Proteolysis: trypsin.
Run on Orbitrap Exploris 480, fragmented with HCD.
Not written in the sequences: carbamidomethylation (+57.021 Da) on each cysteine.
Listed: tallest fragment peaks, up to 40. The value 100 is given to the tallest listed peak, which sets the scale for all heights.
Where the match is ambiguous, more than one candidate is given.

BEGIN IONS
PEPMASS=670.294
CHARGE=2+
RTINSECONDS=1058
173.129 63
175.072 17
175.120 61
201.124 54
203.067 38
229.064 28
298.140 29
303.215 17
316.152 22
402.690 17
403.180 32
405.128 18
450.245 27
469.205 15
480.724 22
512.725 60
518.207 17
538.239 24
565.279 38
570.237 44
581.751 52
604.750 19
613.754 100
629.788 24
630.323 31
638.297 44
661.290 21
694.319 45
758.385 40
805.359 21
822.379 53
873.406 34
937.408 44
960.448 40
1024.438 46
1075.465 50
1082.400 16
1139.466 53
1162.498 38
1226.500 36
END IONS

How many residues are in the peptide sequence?
The peptide has 11 residues.

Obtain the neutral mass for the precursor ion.
From (m/z − 1.00728) × 2 we get 1338.573 Da.

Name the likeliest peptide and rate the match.
LSDSDQEDM[Oxidation]KR
Probability: 0.99
Runners-up: none close

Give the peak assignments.
a2 173.129, int(SD-CO) 175.072, y1 175.120, b2 201.124, int(SD) 203.067, b3-H2O 298.140, y2 303.215, b3 316.152, y6-H2O²⁺ 402.690, b4 403.180, int(SDSD) 405.128, y3 450.245, y7²⁺ 469.205, y8-CH4SO²⁺ 480.724, y8²⁺ 512.725, b5 518.207, y9-CH4SO²⁺ 538.239, y4 565.279, y9²⁺ 570.237, y10-CH4SO²⁺ 581.751, y10-H2O²⁺ 604.750, y10²⁺ 613.754, y5-CH4SO 630.323, prec-CH4SO²⁺ 638.297, prec-H2O²⁺ 661.290, y5 694.319, y6-CH4SO 758.385, y6-NH3 805.359, y6 822.379, y7-CH4SO 873.406, y7 937.408, y8 1024.438, y9-CH4SO 1075.465, y9 1139.466, y10-CH4SO 1162.498, y10 1226.500

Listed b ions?
b2, b3, b4 and b5.

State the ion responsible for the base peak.
The ion y10²⁺ accounts for m/z 613.754: the last 10 residues (SDSDQEDMKR), charge 2+.

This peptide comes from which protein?
Bifunctional purine biosynthesis protein ATIC (A0A8R2HNV9), residues 81 to 91.

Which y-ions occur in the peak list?
y1, y2, y3, y4, y5, y6, y7, y8, y9 and y10.